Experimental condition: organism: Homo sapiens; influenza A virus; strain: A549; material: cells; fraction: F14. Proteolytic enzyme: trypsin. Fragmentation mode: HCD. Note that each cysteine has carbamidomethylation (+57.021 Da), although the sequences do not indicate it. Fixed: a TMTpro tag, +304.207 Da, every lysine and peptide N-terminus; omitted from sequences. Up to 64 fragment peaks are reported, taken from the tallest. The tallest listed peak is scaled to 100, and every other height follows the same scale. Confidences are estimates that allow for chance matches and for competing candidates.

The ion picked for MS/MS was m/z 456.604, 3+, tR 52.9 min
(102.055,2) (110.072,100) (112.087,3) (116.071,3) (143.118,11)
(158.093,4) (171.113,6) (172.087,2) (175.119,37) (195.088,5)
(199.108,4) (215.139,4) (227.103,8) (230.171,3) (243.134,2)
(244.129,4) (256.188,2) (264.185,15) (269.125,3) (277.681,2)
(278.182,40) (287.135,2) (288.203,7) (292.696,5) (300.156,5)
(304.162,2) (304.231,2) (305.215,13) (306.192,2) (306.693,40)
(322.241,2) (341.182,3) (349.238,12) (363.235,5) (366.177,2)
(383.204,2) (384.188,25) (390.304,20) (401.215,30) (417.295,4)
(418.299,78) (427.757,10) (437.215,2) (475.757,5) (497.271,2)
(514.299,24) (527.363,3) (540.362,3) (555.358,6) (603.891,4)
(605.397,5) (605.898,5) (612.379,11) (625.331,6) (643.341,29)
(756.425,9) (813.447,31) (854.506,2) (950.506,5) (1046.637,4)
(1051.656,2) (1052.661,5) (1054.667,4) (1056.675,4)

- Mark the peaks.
  110.072: Imm-H; 418.299: b1; 306.693: b3++; 278.182: b2++; 175.119: y1; 813.447: y7; 401.215: y3; 643.341: y5; 384.188: y3-NH3; 514.299: y4; 390.304: a1; 305.215: cleaved tag; 143.118: int GI-CO; 612.379: b3; 427.757: b5++; 756.425: y6; 227.103: int PE; 171.113: int GI; 625.331: y5-H2O; 555.358: b2; 363.235: b4++; 300.156: int GIE; 195.088: int HG; 950.506: y8; 475.757: y8++; 158.093: y1-NH3; 1046.637: b7-H2O; 199.108: int PE-CO; 215.139: int IE-CO; 527.363: a2; 112.087: Imm-R-NH3; 287.135: y2-NH3; 243.134: int IE; 304.162: y2; 437.215: int HGIE; 854.506: b5; 383.204: y3-H2O; 497.271: y4-NH3; 102.055: Imm-E

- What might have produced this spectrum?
  LHGIEIPER
Confidence: very high, 99%